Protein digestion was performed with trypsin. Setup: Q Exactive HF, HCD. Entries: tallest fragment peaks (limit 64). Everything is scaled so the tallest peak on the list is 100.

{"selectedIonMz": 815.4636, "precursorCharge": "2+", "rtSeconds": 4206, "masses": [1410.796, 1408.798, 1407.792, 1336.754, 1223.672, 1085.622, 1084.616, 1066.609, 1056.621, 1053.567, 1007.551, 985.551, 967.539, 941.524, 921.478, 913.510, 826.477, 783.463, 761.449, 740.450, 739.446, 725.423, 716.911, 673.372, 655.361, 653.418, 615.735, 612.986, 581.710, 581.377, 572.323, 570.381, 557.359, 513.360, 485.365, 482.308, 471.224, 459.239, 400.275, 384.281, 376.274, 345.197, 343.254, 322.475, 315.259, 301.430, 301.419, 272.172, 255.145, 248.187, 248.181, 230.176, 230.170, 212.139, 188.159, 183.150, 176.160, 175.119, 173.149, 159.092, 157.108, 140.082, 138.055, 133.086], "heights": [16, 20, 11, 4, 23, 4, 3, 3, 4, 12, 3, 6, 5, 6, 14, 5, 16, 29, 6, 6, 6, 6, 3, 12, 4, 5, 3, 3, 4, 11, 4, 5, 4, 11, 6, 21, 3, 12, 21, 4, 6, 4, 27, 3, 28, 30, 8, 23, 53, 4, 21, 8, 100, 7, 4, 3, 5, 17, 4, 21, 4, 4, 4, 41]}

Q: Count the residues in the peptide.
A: It contains 14 residues.

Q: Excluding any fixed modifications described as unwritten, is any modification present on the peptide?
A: Yes; a TMT 6/10/11-plex tag on the N-terminus and oxidation on M5.

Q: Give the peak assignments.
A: 157.108 = y(1)-18; 175.119 = y(1); 230.170 = tag ion; 255.145 = y(2)-17; 272.172 = y(2); 315.259 = a(1); 343.254 = b(1); 400.275 = b(2); 482.308 = y(4); 485.365 = a(3); 513.360 = b(3); 570.381 = b(4); 581.377 = y(5); 653.418 = b(5)-64; 739.446 = y(7); 740.450 = b(6)-64; 783.463 = parent-64^2; 826.477 = y(8); 913.510 = y(9); 985.551 = b(9)-64; 1053.567 = y(11)-64; 1084.616 = b(10)-64; 1085.622 = b(10)-64 iso1; 1223.672 = y(13)-64

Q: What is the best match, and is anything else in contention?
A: [TMT6plex]-LGLGM[Oxidation]SSGTVPIPR (99%)

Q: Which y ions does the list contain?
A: y1, y2, y4, y5, y7, y8 and y9.

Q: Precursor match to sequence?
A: The calculated m/z equals 815.4634; accordingly, the error equals +0.2 ppm.

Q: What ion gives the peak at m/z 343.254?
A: m/z 343.254, ion b(1), the first residue (L), charge 1+.

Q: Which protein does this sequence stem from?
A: E3 ubiquitin-protein ligase HERC2 (Herc2, Q4U2R1), residues 3025 to 3038 (other genes whose proteins hold it: 1).